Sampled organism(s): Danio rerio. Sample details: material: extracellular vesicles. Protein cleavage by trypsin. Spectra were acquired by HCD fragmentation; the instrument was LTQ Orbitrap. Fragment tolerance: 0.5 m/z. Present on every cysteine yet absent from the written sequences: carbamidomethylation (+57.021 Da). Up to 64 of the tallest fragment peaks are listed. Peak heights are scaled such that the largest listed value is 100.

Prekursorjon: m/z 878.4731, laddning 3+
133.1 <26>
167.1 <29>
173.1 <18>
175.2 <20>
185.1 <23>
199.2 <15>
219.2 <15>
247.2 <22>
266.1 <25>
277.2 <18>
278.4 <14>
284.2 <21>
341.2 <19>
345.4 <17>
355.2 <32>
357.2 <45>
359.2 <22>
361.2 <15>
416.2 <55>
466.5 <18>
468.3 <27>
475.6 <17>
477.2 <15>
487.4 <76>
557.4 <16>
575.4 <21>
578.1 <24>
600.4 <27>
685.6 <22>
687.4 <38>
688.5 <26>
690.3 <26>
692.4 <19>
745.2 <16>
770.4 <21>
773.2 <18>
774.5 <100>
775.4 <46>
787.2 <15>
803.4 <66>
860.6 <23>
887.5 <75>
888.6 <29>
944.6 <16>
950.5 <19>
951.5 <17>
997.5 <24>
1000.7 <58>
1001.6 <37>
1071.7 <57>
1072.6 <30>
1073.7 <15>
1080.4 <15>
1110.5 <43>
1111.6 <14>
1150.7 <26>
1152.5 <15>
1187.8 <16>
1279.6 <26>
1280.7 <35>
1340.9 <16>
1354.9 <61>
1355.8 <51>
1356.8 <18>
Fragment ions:
y(1)+: 175.2
y(3)+: 359.2
y(4)+: 416.2
y(5)+: 487.4
y(6)+: 600.4
y(7)+: 687.4
y(8)+: 774.5
y(9)+: 887.5
y(10)+: 1000.7
y(11)+: 1071.7
y(14)+: 1354.9
b(2)+: 247.2
b(6)+: 690.3
b(7)+: 803.4
b(8)+: 950.5
b(10)+: 1150.7
b(11)+: 1279.6
y(3)-H2O+: 341.2
a(2)+: 219.2
y(8)+ isotope: 775.4
y(9)+ isotope: 888.6
y(10)+ isotope: 1001.6
y(11)+ isotope: 1072.6
y(14)+ isotope: 1355.8
Match: M[+15.9949]VACIVLFEAEPSVALISSLAGALR
ID confidence: 0.99
PTMs: oxidation on M1
Molecular formula: C117H197N29O35S2
Calculated monoisotopic mass: 2632.3968 Da
Explained intensity: 54%
Residues whose order the peaks leave open: M1-V2, A3-V6, E9-A10, P12-V14, A23-L24